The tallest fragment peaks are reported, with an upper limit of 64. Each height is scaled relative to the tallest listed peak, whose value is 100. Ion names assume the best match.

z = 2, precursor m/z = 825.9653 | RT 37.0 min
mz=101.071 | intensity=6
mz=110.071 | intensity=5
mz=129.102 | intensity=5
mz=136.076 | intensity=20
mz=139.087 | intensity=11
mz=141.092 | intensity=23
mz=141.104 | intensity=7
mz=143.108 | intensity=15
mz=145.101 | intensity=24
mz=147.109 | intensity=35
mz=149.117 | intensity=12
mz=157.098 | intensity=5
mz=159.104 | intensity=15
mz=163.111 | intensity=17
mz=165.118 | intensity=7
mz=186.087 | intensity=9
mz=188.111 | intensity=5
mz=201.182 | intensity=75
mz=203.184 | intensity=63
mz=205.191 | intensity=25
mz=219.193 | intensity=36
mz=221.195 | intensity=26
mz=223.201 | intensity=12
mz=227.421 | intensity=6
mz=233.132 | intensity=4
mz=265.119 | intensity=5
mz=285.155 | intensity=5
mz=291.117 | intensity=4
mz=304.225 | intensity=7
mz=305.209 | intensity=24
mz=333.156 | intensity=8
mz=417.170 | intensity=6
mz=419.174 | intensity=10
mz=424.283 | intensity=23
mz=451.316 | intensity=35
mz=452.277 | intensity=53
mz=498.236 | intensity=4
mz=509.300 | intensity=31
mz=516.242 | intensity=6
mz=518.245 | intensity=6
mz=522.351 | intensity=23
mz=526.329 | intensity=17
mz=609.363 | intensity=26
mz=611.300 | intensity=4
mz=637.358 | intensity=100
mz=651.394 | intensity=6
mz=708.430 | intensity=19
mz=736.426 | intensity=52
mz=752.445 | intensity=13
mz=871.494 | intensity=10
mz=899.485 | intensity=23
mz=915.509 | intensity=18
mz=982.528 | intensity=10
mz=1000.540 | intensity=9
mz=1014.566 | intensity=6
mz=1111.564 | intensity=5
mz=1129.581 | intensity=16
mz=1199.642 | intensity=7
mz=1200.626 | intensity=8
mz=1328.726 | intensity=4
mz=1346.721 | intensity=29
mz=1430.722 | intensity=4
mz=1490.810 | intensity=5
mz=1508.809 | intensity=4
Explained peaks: y1 +K[iTRAQ8plex] (451.32), y2 +A (522.35), y3 +E (651.39), y4 +T (752.45), y5 +Y (915.51), y6 +V (1014.57), y8 +GQ (1199.64), b1 +[iTRAQ8plex]-F (452.28), b2 +G (509.30), b3 +Q (637.36), b4 +V (736.43), b5 +Y (899.49), b6 +T (1000.54), b7 +E (1129.58), b8 +A (1200.63), b6-H2O (982.53), b7-H2O (1111.56), a1 (424.28), a3 (609.36), a4 (708.43), a5 (871.49), internal-GQ (186.09), internal-YT (265.12), internal-GQV (285.16), imm Q (101.07), imm Y (136.08), cleaved tag (305.21)
Best match: [iTRAQ8plex]-FGQVYTEAK[iTRAQ8plex] [very high, 99%]
Modified residues: an iTRAQ 8-plex tag on the N-terminus and an iTRAQ 8-plex tag on K9 | Bond coverage: 8 of 8 | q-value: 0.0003 | Residues whose order the peaks leave open: none

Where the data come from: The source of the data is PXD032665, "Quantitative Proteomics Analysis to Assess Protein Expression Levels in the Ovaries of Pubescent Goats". Source organism: Capra hircus. Sample details: strain: Anhui white goat; material: ovary; itraq mix: prepubertal and pubertal ovaries. Protein cleavage by trypsin. Run on Q Exactive HF.